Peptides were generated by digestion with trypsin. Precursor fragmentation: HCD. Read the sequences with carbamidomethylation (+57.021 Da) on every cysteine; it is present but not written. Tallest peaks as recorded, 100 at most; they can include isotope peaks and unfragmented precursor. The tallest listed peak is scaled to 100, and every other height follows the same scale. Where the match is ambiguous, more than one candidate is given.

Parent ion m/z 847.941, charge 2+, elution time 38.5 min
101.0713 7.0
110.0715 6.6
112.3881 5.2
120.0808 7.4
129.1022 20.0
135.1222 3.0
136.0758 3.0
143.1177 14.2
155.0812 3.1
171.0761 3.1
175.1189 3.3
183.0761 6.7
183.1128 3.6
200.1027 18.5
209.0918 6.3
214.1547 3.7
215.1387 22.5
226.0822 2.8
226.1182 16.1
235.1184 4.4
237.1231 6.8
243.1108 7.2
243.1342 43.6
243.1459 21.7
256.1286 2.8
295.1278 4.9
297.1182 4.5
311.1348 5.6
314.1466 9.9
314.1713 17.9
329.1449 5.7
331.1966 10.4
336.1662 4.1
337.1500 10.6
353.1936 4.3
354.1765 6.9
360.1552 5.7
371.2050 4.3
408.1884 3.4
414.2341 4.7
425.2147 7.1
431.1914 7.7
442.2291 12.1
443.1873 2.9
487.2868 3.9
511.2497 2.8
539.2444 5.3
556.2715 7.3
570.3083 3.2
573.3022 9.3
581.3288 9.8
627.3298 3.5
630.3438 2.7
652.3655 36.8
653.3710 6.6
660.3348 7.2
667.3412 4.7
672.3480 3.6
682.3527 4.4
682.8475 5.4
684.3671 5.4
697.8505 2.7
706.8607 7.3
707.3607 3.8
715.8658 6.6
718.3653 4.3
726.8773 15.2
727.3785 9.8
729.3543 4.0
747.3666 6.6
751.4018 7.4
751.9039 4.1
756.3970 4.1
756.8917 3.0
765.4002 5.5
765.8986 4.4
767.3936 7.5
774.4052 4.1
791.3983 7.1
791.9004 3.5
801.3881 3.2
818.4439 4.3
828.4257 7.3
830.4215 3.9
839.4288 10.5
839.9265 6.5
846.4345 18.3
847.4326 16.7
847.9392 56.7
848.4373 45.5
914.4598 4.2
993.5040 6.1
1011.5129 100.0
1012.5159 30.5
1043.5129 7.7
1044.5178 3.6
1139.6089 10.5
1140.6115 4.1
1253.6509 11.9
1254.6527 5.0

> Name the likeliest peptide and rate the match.
IEAQNKPFDAKTSVF [99%]

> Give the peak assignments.
immonium Q = 101.0713, immonium F = 120.0808, internal AQ = 200.1027, a2+ = 215.1387, internal QN = 243.1108, b2+ = 243.1342, internal NK = 243.1459, internal EAQ-H2O = 311.1348, internal AQN = 314.1466, b3+ = 314.1713, internal EAQ = 329.1449, internal PFD = 360.1552, internal QNK = 371.2050, a4+ = 414.2341, internal PFDA = 431.1914, b4+ = 442.2291, internal EAQN = 443.1873, b5-NH3+ = 539.2444, b5+ = 556.2715, y10++ = 570.3083, y5+ = 581.3288, y11++ = 627.3298, y6+ = 652.3655, y6+ iso1 = 653.3710, internal PFDAKT = 660.3348, b6-NH3+ = 667.3412, b12++ = 672.3480, y12-H2O++ = 682.3527, y12-NH3++ = 682.8475, b6+ = 684.3671, b13-H2O++ = 706.8607, b13-H2O++ iso1 = 707.3607, b13++ = 715.8658, y13-NH3++ = 718.3653, y13++ = 726.8773, y13++ iso1 = 727.3785, b14-H2O++ = 756.3970, b14-H2O++ iso1 = 756.8917, b14++ = 765.4002, b14++ iso1 = 765.8986, y7+ = 767.3936, y14++ = 791.3983, y14++ iso1 = 791.9004, p-NH3++ = 839.4288, p-NH3++ iso1 = 839.9265, p++ = 847.9392, p++ iso1 = 848.4373, y8+ = 914.4598, y9-H2O+ = 993.5040, y9+ = 1011.5129, y9+ iso1 = 1012.5159, b9+ = 1043.5129, b9+ iso1 = 1044.5178, y10+ = 1139.6089, y10+ iso1 = 1140.6115, y11+ = 1253.6509, y11+ iso1 = 1254.6527

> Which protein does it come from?
Myosin-8 (Myh8, P13542), residues 27 to 41.

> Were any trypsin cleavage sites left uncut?
The missed-cleavage count is 1, with no cut after K11.

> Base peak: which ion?
m/z 1011.5129 is labelled y9+, which refers to the last 9 residues (PFDAKTSVF), charge 1+.